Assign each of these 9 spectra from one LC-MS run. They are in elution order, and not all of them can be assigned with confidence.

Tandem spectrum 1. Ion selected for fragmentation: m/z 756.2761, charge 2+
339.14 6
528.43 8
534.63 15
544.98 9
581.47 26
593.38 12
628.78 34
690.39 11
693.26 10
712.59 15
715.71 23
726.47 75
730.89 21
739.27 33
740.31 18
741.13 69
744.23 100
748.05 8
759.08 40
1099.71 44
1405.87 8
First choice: no peptide assigned

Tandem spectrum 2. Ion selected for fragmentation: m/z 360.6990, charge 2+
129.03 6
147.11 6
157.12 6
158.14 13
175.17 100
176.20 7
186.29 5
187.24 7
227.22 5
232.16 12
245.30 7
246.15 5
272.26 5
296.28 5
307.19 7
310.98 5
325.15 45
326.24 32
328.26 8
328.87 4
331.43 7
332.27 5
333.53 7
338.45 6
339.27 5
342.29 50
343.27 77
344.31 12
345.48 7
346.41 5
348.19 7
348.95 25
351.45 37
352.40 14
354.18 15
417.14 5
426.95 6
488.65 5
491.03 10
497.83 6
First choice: no peptide assigned

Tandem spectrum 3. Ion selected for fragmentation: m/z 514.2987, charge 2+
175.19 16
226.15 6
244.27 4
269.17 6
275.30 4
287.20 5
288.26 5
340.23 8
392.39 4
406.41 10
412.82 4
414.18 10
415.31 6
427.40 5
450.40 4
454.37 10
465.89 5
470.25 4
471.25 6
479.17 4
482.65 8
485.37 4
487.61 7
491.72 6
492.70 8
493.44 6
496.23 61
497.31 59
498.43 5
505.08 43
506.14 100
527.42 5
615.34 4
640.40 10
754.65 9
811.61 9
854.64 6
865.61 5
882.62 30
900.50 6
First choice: none found

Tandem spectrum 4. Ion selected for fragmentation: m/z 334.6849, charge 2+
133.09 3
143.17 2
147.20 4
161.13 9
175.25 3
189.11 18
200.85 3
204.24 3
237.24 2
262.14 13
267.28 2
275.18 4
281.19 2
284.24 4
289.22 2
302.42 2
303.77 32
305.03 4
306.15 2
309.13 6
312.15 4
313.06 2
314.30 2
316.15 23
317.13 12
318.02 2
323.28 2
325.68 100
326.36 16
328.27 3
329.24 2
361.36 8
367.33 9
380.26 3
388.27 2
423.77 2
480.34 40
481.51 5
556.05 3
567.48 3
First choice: unidentified

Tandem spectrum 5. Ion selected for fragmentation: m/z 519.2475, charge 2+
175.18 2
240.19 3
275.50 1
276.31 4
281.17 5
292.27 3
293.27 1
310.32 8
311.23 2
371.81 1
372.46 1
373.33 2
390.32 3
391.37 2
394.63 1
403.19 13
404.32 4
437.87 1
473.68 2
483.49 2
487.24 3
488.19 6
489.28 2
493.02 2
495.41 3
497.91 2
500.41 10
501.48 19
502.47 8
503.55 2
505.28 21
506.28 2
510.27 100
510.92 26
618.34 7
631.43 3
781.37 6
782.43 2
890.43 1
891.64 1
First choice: unknown

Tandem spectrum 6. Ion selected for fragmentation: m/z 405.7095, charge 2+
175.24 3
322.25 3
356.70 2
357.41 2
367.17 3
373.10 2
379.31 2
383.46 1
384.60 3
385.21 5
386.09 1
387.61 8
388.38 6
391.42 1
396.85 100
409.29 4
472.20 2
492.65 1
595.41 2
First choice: QSSVSFR, probability 0.85
Modified residues: none
Explained peaks:
precursor-H2O^2+ 396.85
b4-NH3 385.21
y3 409.29
y1 175.24
y2 322.25
y5 595.41
b4-NH3 M+1 386.09

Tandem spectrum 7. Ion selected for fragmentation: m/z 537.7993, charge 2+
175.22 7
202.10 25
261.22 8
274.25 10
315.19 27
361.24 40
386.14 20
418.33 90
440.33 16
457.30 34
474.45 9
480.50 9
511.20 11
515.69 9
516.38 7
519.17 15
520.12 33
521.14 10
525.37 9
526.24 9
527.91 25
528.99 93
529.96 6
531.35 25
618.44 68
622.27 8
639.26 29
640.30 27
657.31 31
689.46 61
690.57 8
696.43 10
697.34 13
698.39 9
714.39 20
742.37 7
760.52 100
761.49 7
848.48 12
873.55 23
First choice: EAQKSGISVR, probability 0.95
Modified residues: none
Explained peaks:
precursor-H2O^2+ 528.99
y6 618.44
y3 361.24
b4 457.30
y5 531.35
b7 714.39
b4-NH3 440.33
b7-NH3 697.34
b7-H2O 696.43
y2 274.25
b5-H2O 526.24
y4 474.45
a5 516.38
y1 175.22

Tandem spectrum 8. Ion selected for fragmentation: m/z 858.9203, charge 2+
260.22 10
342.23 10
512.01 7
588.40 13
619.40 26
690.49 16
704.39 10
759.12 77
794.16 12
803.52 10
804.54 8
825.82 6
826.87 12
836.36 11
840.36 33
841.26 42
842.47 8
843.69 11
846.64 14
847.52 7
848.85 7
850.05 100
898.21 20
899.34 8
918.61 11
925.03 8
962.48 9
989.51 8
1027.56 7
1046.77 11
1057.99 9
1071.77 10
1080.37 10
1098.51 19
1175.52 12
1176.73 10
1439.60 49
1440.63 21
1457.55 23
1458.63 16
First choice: TKDAPELSANAEDDLK, probability 0.85
Modified residues: none
Explained peaks:
precursor-H2O^2+ 850.05
b14-H2O 1439.60
y5 619.40
b14 1457.55
b11 1098.51
b14 M+1 1458.63
y6 690.49
b11-H2O 1080.37
y2 260.22
y9 962.48
b10 1027.56

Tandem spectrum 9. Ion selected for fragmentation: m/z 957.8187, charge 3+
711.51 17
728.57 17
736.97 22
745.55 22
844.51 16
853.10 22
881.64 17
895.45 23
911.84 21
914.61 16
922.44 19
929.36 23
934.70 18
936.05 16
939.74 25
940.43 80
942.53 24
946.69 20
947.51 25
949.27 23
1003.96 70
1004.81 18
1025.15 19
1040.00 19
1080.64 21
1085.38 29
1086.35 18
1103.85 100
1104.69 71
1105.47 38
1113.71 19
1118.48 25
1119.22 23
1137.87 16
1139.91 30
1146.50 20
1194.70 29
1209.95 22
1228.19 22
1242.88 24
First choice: no peptide assigned

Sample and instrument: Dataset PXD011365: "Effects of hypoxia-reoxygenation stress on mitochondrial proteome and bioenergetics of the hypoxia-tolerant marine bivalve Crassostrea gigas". Origin (species): Magallana gigas. The peptides come from proteins digested with trypsin. Acquired with CID fragmentation. Low-resolution MS/MS; allow 0.5 m/z on fragment masses.